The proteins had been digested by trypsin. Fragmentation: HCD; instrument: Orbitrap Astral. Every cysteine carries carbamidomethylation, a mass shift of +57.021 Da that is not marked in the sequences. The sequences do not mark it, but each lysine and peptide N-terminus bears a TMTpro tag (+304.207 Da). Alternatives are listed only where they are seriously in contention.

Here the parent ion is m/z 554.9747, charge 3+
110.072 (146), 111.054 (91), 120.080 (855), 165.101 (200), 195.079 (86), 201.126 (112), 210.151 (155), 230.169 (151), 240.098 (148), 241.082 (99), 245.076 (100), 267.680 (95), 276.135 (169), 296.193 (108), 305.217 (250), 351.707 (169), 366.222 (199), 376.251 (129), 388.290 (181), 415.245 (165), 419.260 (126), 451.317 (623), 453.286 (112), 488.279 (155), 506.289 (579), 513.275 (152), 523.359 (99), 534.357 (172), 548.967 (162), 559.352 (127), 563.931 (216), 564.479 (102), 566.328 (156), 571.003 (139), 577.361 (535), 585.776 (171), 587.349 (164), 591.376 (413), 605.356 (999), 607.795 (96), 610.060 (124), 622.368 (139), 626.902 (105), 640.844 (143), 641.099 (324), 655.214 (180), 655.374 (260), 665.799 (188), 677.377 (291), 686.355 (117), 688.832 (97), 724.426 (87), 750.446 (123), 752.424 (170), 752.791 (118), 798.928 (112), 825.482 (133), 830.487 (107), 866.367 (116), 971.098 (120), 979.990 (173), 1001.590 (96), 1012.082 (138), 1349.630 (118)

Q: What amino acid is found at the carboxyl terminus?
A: K, lysine.

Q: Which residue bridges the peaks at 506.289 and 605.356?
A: The step is 99.067; valine (V) has residue mass 99.068 and matches it.

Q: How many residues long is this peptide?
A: 9 residues in total.

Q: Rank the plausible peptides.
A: NSVFQQGM(+15.99)K - 0.99

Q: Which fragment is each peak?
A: y1 (451.317), y3 (655.374), b1 (419.260), b2 (506.289), b3 (605.356), b4 (752.424), y2-CH4SO (534.357), y3-CH4SO (591.376), b2-H2O (488.279), b3-H2O (587.349), a3 (577.361), a4 (724.426), parent-H2O³⁺ (548.967), imm. F (120.080)